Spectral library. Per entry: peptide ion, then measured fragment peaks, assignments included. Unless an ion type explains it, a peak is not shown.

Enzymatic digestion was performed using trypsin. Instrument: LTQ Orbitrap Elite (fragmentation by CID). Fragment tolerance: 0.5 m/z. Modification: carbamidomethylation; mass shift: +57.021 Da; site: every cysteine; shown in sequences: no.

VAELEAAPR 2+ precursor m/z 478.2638
171.1	20	b2
272.2	47	y2 or a3
300.2	26	b3
343.3	61	y3
393.2	24	y7 2+
413.3	39	b4
414.2	86	y4
415.3	21	y4 13C
542.3	32	b5
543.3	100	y5
613.3	30	b6
656.4	66	y6
684.4	28	b7
785.4	67	y7
Assignment confidence: high, 99%